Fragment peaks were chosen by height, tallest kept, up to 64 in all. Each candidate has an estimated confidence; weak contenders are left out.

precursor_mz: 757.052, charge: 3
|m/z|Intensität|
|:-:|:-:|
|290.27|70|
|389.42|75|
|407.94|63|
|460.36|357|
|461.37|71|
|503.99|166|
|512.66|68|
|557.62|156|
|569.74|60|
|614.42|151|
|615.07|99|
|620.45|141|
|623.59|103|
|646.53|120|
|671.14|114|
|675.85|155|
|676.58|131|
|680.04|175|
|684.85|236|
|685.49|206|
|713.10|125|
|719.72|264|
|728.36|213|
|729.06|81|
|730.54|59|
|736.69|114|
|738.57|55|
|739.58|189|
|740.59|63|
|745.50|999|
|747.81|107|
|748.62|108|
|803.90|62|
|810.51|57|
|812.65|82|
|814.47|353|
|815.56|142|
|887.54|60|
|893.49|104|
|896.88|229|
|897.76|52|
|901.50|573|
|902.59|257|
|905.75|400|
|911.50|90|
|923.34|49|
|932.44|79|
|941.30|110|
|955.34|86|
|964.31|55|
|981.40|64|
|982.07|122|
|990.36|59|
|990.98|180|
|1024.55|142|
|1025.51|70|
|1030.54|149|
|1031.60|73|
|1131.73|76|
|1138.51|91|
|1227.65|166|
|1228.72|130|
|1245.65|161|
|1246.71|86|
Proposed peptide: DVKPLADATINTESPAWAVDR (0.99)
Modifications: none
Chemical formula: C99H157N27O34
Theoretical neutral mass: 2268.1386 Da
Observed mass: 2268.134 Da
Residues the ladder does not order: D1-K3, P4-D7, P15-A16, D20-R21
Ion assignments: 290.27 = y2+, 407.94 = y7++, 460.36 = y4+, 461.37 = y4+ iso1, 503.99 = b10-H2O++, 569.74 = b11++, 614.42 = y11-H2O++, 620.45 = b12++, 623.59 = y11++, 675.85 = b13-H2O++, 680.04 = y12++, 684.85 = b13++, 728.36 = b14++, 730.54 = y13++, 739.58 = b7+, 740.59 = b7+ iso1, 810.51 = b8+, 812.65 = b16++, 814.47 = y7+, 815.56 = y7+ iso1, 893.49 = b9-H2O+, 901.50 = y8+, 902.59 = y8+ iso1, 905.75 = b17++, 911.50 = b9+, 941.30 = b18++, 964.31 = y18++, 990.98 = b19++, 1024.55 = b10+, 1025.51 = b10+ iso1, 1030.54 = y9+, 1031.60 = y9+ iso1, 1131.73 = y10+, 1138.51 = b11+, 1227.65 = y11-H2O+, 1228.72 = y11-H2O+ iso1, 1245.65 = y11+, 1246.71 = y11+ iso1

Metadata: Sampled organism(s): Bacteroides thetaiotaomicron. Bacteroides thetaiotaomicron strain 3731 was grown on seaweed-derived carrageenan or galactose as the sole carbon source, in triplicate. Soluble, secreted and membrane proteomes were enriched and analysed by LC-MS/MS to find proteins used in seaweed polysaccharide degradation. Sample details: strain: 3731. Proteins were proteolysed with trypsin. The instrument was LTQ Orbitrap Classic, and the fragmentation method was CID. MS2 resolution: low (0.5 m/z tolerance).